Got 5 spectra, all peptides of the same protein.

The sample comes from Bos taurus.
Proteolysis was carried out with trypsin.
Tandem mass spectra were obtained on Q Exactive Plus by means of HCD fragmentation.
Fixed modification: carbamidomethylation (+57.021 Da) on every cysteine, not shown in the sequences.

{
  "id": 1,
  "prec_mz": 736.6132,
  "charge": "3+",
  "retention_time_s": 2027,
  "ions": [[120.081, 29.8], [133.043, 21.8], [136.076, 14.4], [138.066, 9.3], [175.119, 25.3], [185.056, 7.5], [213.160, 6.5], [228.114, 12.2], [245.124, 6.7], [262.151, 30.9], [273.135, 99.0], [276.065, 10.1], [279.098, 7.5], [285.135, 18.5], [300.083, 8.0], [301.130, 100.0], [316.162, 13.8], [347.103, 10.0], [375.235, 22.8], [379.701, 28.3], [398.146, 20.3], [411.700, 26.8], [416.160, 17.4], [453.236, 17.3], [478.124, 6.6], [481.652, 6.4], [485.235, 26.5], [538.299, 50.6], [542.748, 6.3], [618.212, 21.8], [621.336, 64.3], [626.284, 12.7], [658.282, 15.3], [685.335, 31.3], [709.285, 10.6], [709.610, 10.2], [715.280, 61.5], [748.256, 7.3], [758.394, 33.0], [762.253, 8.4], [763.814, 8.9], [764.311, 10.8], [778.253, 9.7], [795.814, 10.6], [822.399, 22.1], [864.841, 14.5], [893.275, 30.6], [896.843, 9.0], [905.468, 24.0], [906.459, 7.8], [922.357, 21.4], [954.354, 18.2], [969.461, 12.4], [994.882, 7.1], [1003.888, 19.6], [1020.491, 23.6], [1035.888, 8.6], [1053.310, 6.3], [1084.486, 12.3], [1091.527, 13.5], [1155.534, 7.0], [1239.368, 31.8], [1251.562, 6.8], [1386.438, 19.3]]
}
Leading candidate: HYDSDCDCADFHM[+15.9949]YLSR (0.99)
Annotated peaks: 120.08 imm(F); 133.04 imm(C(cam)); 136.08 imm(Y); 175.12 y1; 245.12 y2-NH3; 262.15 y2; 273.14 a2; 276.07 internal DC; 279.10 internal YD; 285.14 internal FH; 301.13 b2; 347.10 internal DCA; 375.24 y3; 379.70 y6-CH4SO^2; 398.15 b3-H2O; 411.70 y6^2; 416.16 b3; 453.24 y7-CH4SO^2; 478.12 internal DSDC; 485.24 y7^2; 538.30 y4; 542.75 y8^2; 618.21 b5; 621.34 y5-CH4SO; 626.28 y10-CH4SO^2; 658.28 y10^2; 685.34 y5; 715.28 parent-CH4SO^3; 758.39 y6-CH4SO; 762.25 b12^2; 763.81 y12-CH4SO^2; 764.31 y12-CH4SO^2 M+1; 778.25 b6; 795.81 y12^2; 822.40 y6; 864.84 y14-CH4SO^2; 893.28 b7; 896.84 y14^2; 905.47 y7-CH4SO; 922.36 y15-CH4SO^2; 954.35 y15^2; 969.46 y7; 1003.89 y16-CH4SO^2; 1020.49 y8-CH4SO; 1035.89 y16^2; 1053.31 b8; 1084.49 y8; 1091.53 y9-CH4SO; 1155.53 y9; 1239.37 b10; 1251.56 y10-CH4SO; 1386.44 b11

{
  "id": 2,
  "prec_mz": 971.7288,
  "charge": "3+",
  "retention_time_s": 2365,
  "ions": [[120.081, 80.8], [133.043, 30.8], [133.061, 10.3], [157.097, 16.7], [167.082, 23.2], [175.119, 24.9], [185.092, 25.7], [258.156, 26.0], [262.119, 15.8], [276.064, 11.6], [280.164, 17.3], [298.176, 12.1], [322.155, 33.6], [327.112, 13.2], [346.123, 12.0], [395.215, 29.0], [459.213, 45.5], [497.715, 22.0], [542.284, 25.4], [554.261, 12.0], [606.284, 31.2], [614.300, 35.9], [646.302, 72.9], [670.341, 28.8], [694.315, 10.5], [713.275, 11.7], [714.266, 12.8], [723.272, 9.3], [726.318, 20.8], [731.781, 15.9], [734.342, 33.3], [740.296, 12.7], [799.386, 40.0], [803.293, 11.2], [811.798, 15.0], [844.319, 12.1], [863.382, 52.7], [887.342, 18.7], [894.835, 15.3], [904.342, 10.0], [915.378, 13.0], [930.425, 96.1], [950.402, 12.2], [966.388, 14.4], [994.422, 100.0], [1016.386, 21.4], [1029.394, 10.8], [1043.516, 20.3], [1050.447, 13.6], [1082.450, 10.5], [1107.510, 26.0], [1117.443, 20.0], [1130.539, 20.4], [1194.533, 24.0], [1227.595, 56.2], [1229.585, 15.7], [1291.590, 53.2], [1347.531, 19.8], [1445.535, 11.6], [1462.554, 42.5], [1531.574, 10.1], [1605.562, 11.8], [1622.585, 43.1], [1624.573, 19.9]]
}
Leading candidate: GDFNGQMHETTEDCPSIMEQFHM[+15.9949]R (0.99)
Annotated peaks: 120.08 imm(F); 133.04 imm(C(cam)); 157.10 internal PS-CO; 167.08 internal PS-H2O; 175.12 y1; 185.09 internal PS; 258.16 y2-CH4SO; 262.12 internal FN; 276.06 internal DC; 280.16 internal PSI-H2O; 298.18 internal PSI; 322.16 y2; 346.12 internal TED; 395.22 y3-CH4SO; 459.21 y3; 497.72 y7^2; 542.28 y4-CH4SO; 554.26 y8^2; 606.28 y4; 614.30 y10-CH4SO^2; 646.30 y10^2; 670.34 y5-CH4SO; 694.32 y11-CH4SO^2; 723.27 b13-NH3^2; 726.32 y11^2; 731.78 b13^2; 734.34 y5; 799.39 y6-CH4SO; 803.29 b14-NH3^2; 811.80 b14^2; 863.38 y6; 887.34 b8; 894.84 b16-H2O^2; 930.43 y7-CH4SO; 950.40 parent-CH4SO^3; 994.42 y7; 1016.39 b9; 1043.52 y8-CH4SO; 1050.45 y17-CH4SO^2; 1082.45 y17^2; 1107.51 y8; 1117.44 b10; 1130.54 y9-CH4SO; 1194.53 y9; 1227.60 y10-CH4SO; 1291.59 y10; 1347.53 b12; 1445.54 b13-NH3; 1462.55 b13; 1605.56 b14-NH3; 1622.59 b14

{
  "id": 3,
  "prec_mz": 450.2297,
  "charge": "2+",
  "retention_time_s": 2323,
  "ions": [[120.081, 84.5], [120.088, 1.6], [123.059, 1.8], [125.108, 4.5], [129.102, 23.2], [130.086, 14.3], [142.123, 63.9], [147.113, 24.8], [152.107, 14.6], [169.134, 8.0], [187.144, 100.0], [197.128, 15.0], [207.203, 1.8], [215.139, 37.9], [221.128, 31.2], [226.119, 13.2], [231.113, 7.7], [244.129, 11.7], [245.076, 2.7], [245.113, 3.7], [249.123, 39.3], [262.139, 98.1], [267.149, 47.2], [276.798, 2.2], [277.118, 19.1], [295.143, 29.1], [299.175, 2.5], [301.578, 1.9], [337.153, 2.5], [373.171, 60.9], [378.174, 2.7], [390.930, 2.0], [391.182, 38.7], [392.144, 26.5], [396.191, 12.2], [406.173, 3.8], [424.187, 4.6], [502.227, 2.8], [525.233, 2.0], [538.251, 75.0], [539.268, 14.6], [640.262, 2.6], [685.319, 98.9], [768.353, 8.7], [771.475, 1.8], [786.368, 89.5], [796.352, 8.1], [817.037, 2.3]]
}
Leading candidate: ITFFEDK (0.99)
Annotated peaks: 120.08 imm(F); 129.10 y1-H2O; 130.09 y1-NH3; 147.11 y1; 187.14 a2; 197.13 b2-H2O; 215.14 b2; 221.13 internal TF-CO; 231.11 internal TF-H2O; 244.13 y2-H2O; 245.08 internal ED; 245.11 y2-NH3; 249.12 internal TF; 262.14 y2; 267.15 internal FF-CO; 277.12 internal FE; 295.14 internal FF; 373.17 y3-H2O; 391.18 y3; 392.14 internal FED; 396.19 internal TFF; 406.17 internal FFE-H2O; 424.19 internal FFE; 525.23 internal TFFE; 538.25 y4; 685.32 y5; 768.35 y6-H2O; 786.37 y6

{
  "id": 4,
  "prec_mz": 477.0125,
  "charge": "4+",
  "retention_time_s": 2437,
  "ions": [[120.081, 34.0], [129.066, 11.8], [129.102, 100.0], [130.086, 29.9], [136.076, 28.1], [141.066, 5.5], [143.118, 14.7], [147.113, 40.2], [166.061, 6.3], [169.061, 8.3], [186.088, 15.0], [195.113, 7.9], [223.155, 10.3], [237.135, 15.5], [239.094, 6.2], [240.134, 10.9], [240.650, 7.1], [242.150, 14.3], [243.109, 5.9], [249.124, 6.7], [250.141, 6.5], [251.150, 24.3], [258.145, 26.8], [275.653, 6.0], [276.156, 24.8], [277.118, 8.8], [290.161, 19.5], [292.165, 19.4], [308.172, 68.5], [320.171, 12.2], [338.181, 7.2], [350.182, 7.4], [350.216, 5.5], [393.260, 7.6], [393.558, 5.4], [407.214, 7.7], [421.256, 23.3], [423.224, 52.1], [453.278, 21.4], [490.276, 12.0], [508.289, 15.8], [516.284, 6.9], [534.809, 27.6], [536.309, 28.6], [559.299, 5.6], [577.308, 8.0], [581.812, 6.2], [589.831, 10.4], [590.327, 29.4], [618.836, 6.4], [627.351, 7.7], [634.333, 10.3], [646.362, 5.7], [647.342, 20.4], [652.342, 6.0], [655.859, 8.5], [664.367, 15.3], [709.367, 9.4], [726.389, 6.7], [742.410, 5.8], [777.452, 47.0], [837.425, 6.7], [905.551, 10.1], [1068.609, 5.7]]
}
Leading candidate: AVHLSSGGQYKLQIFEK (0.99)
Annotated peaks: 120.08 imm(F); 129.10 y1-H2O; 130.09 y1-NH3; 136.08 imm(Y); 143.12 a2; 147.11 y1; 186.09 internal GQ; 223.16 internal HL-CO; 237.14 internal VH; 242.15 internal LQ; 243.11 internal GGQ; 249.12 internal FE-CO; 251.15 internal HL; 258.15 y2-H2O; 276.16 y2; 277.12 internal FE; 290.16 b3-H2O; 292.17 internal YK; 308.17 b3; 320.17 internal HLS-H2O; 338.18 internal HLS; 350.22 internal VHL; 393.26 a4; 421.26 b4; 423.22 y3; 453.28 y7^2; 490.28 b5-H2O; 508.29 b5; 534.81 y8^2; 536.31 y4; 577.31 b6-H2O; 589.83 y9-H2O^2; 590.33 y9-NH3^2; 618.84 y10-NH3^2; 627.35 y10^2; 634.33 b7-H2O; 646.36 y5-H2O; 647.34 y5-NH3; 652.34 b7; 655.86 y11^2; 664.37 y5; 709.37 b8; 777.45 y6; 837.43 b9; 905.55 y7; 1068.61 y8

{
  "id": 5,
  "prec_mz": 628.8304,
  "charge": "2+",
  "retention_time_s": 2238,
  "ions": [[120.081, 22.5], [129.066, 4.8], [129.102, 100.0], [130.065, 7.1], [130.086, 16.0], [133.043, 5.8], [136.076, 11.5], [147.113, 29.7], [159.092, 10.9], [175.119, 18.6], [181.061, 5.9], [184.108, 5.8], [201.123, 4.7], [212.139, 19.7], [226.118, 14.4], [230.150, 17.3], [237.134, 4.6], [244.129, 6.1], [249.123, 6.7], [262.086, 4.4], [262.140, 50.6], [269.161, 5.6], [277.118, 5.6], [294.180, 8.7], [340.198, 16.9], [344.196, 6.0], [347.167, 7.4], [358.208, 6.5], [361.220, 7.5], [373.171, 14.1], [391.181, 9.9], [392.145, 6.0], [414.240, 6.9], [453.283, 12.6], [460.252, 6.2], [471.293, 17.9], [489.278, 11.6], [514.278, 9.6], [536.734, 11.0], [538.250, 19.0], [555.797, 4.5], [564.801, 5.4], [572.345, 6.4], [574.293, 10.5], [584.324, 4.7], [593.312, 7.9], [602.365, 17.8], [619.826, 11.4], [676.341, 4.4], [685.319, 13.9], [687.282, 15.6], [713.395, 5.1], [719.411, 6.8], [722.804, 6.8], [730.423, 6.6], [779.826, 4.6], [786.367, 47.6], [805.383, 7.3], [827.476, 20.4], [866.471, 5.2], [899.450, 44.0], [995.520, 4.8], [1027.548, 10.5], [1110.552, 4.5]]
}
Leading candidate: AGTKITFFEDK (0.99)
Annotated peaks: 120.08 imm(F); 129.07 b2; 129.10 y1-H2O; 130.09 y1-NH3; 147.11 y1; 212.14 internal TK-H2O; 230.15 internal TK; 244.13 y2-H2O; 249.12 internal TF; 262.14 y2; 277.12 internal FE; 340.20 b4-H2O; 358.21 b4; 373.17 y3-H2O; 391.18 y3; 392.15 internal FED; 453.28 b5-H2O; 471.29 b5; 514.28 y8^2; 538.25 y4; 555.80 y9-H2O^2; 564.80 y9^2; 572.35 b6; 593.31 y10^2; 619.83 parent-H2O^2; 685.32 y5; 719.41 b7; 786.37 y6; 866.47 b8; 899.45 y7; 995.52 b9; 1027.55 y8; 1110.55 b10
Probable second peptide in the scan: GEYRHWNEWDANQPQLQSVR/4 at m/z 629.05, with 175.12 y1; 361.22 y3; 489.28 y4; 602.37 y5; 730.42 y6; 827.48 y7

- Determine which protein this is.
  Gamma-crystallin S (CRYGS, P06504).

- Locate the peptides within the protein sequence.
  AGTKITFFEDK (4-14), ITFFEDK (8-14), HYDSDCDCADFHMYLSR (20-36), AVHLSSGGQYKLQIFEK (85-101), GDFNGQMHETTEDCPSIMEQFHMR (102-125).

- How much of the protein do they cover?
  Coverage: 69 of 178 residues, 39%.